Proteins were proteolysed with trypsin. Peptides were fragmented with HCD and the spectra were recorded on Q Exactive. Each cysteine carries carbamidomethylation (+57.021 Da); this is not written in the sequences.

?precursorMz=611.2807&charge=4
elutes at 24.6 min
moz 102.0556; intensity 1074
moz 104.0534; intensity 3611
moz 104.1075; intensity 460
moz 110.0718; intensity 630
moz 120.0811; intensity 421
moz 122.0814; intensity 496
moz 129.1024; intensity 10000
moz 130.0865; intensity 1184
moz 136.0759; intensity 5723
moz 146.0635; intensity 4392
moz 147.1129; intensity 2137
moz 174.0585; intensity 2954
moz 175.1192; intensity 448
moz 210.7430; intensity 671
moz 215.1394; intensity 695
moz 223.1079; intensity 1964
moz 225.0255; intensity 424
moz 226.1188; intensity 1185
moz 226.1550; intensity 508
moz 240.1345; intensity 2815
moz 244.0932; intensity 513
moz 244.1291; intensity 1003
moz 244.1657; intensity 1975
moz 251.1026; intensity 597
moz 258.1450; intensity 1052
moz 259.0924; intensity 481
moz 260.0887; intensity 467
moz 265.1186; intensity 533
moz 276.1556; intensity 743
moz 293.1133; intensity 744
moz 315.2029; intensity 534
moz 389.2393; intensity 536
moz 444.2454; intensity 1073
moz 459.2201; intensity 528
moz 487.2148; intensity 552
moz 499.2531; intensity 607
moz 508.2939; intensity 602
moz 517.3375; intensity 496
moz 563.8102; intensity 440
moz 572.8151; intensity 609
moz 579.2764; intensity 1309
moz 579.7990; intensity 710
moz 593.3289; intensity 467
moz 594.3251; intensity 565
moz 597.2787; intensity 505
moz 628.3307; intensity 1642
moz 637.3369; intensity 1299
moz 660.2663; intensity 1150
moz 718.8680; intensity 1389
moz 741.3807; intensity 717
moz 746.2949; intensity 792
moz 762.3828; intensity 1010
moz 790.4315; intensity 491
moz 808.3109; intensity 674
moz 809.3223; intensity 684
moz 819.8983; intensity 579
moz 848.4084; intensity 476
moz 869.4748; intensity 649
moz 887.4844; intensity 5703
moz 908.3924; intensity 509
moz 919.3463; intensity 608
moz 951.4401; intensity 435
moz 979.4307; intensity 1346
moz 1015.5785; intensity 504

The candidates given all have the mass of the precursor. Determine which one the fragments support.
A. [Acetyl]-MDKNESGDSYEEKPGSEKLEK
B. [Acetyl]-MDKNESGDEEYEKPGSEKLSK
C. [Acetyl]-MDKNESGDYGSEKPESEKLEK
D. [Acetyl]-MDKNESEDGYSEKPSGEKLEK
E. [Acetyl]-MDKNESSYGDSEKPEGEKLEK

A fits best.

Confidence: 0.99
Annotation: 129.1024 is y1-H2O; 136.0759 is imm(Y); 887.4844 is y8; 146.0635 is a1; 104.0534 is imm(M); 174.0585 is b1; 147.1129 is y1; 223.1079 is int SY-CO; 628.3307 is y11-H2O++; 718.8680 is y12++; 637.3369 is y11++; 130.0865 is y1-NH3; 660.2663 is b5; 102.0556 is imm(E); 444.2454 is y8++; 258.1450 is y2-H2O; 762.3828 is y13++; 244.1291 is int DK; 293.1133 is int YE; 276.1556 is y2; 869.4748 is y8-H2O; 572.8151 is y10++; 919.3463 is b8; 499.2531 is int PGSEK; 508.2939 is y9++; 251.1026 is int SY; 819.8983 is y14++; 487.2148 is int DKNE; 389.2393 is y3; 265.1186 is int YE-CO; 459.2201 is int KNES; 244.0932 is int NE; 226.1550 is int KP; 1015.5785 is y9; 517.3375 is y4; 790.4315 is y7; 259.0924 is int EE; 848.4084 is y15++; 260.0887 is int SGD; 563.8102 is y10-H2O++